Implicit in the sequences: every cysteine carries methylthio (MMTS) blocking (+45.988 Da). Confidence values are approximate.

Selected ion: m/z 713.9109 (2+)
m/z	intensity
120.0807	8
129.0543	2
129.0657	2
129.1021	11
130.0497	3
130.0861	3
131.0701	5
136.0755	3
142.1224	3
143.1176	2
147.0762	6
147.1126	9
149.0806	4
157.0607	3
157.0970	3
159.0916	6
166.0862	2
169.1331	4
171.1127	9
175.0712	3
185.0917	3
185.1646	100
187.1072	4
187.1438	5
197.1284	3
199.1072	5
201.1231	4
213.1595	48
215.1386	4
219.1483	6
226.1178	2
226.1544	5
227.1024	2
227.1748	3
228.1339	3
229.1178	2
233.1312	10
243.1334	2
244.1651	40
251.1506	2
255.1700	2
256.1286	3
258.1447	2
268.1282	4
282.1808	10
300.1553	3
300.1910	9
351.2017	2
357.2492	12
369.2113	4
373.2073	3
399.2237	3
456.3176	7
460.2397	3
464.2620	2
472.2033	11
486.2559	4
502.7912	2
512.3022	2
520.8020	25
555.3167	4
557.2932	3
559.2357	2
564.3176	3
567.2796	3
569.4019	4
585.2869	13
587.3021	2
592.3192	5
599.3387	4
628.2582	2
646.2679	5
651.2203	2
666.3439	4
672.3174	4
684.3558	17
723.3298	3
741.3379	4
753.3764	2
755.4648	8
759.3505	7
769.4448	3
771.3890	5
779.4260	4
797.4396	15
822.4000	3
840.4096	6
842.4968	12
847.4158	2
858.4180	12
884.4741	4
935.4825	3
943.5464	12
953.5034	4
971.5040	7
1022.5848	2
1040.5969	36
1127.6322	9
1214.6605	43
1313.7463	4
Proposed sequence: IVSSPTSGEIVLPK - confident, 99%
Modifications: none; Monoisotopic mass: 1425.8079 Da; Matched intensity: 69%; Bonds covered: 11 of 13; Observed mass: 1425.807 Da; Stretches of unproven order: I1-V2, G8-E9
Fragment annotation:
129.1021: y_1-18
130.0861: y_1-17
147.0762: internal SS-28
147.1126: y_1
157.0607: internal SS-18
157.0970: internal SP-28
171.1127: internal PT-28
175.0712: internal SS
185.0917: internal SP
185.1646: a_2
187.1072: internal VS
199.1072: internal PT
213.1595: b_2
215.1386: internal EI-28
226.1544: y_2-18
243.1334: internal EI
244.1651: y_2
282.1808: b_3-18
300.1553: internal GEI
300.1910: b_3
357.2492: y_3
369.2113: b_4-18
399.2237: internal GEIV
456.3176: y_4
472.2033: internal PTSGE
520.8020: y_10^2
555.3167: y_11-18^2
564.3176: y_11^2
569.4019: y_5
585.2869: internal PTSGEI
755.4648: y_7
840.4096: b_9-18
842.4968: y_8
858.4180: b_9
943.5464: y_9
971.5040: b_10
1022.5848: y_10-18
1040.5969: y_10
1127.6322: y_11
1214.6605: y_12

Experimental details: The sample was taken from Marchantia polymorpha. Enzyme used for proteolysis: trypsin. Run on Orbitrap Exploris 480, fragmented with HCD.